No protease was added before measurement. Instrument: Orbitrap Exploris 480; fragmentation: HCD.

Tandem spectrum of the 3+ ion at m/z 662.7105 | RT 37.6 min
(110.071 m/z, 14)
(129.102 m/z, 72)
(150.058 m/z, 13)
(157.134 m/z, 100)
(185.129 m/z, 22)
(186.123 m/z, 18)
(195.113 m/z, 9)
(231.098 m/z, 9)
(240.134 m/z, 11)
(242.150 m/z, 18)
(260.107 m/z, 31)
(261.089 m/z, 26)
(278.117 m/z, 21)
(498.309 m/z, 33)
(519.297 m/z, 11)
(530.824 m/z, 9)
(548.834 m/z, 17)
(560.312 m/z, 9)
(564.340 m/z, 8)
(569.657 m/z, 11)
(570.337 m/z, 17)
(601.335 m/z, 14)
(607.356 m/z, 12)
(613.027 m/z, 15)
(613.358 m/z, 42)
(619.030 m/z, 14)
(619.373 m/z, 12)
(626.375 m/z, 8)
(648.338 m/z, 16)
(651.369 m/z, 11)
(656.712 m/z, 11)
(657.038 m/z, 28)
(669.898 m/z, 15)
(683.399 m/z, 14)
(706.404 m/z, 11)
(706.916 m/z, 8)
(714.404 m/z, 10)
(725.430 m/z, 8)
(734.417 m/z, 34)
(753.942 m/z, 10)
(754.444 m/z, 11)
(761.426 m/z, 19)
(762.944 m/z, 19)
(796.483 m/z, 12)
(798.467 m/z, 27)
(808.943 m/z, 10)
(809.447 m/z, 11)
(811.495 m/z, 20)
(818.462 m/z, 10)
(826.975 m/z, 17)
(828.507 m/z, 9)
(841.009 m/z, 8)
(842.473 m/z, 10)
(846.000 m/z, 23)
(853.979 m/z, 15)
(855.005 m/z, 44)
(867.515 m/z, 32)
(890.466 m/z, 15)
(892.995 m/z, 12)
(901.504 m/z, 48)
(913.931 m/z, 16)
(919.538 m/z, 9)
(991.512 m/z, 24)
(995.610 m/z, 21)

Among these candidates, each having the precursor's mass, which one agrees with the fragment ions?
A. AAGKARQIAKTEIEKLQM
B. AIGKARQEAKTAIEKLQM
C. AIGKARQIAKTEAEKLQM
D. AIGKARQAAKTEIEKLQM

(D)
Matched fragment ions of the b and y series: 19 for A, 15 for B, 13 for C and 22 for D.

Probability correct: 0.99
Annotation: 150.058 y1; 157.134 a2; 185.129 b2; 186.123 internal-GK; 231.098 internal-TE; 242.150 b3; 260.107 y2-H2O; 261.089 y2-NH3; 278.117 y2; 498.309 b10++; 519.297 y4; 548.834 b11++; 560.312 y9++; 601.335 y16+++; 613.358 b12++; 648.338 y5; 656.712 prec-H2O+++; 657.038 prec-NH3+++; 669.898 b13++; 734.417 b14++; 761.426 y6; 796.483 b8; 798.467 b15++; 808.943 y14++; 809.447 y14++ M+1; 846.000 b16-H2O++; 855.005 b16++; 867.515 b9; 890.466 y7; 892.995 y16-NH3++; 901.504 y16++; 991.512 y8; 995.610 b10